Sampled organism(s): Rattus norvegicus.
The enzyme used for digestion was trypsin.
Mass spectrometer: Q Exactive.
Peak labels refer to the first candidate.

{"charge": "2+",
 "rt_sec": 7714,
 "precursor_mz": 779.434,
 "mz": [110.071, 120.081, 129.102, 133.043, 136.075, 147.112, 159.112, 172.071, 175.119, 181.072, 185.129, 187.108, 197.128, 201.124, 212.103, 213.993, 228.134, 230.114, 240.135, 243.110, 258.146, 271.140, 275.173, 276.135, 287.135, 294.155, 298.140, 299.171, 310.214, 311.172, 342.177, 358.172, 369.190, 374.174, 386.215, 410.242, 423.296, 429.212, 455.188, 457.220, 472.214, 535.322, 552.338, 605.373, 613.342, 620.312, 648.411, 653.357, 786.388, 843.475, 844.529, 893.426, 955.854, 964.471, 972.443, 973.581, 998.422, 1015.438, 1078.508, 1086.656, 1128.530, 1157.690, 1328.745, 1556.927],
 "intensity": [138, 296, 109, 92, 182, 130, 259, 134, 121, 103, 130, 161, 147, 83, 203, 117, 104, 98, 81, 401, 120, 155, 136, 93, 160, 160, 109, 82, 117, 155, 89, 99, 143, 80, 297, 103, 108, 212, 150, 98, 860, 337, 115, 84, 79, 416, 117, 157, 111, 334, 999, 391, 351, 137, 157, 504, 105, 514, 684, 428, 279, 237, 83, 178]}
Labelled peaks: 147.112 y1 +K, 275.173 y2 +Q, 535.322 y4 +LF, 648.411 y5 +I, 844.529 y7 +PV, 973.581 y8 +E, 1086.656 y9 +I, 1157.690 y10 +A, 1328.745 y12 +GN, 230.114 b2 +[+43.0058]-SV, 287.135 b3 +G, 472.214 b5 +NA, 129.102 y1-H2O, 258.146 y2-NH3, 212.103 b2-H2O, 455.188 b5-NH3, 893.426 b9-NH3, 243.110 internal GNA, 271.140 internal VGN, 299.171 internal NAI, 310.214 internal PVI, 342.177 internal VGNA, 423.296 internal PVIL, 120.081 F immonium
Interpretation: [+43.0058]-SVGNAIEPVILFQK
Probability correct: 85%
Modified residues: carbamylation on the N-terminus
Theoretical neutral mass: 1556.8562 Da
Share of listed intensity explained: 47%
Cleavages seen: 10 of 13
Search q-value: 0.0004
Source protein: Microtubule-associated protein 1B (Map1b, P15205)
Location: 401-414
Organism: Rattus norvegicus
Residues whose order the peaks leave open: S1-V2, P8-V9, L11-F12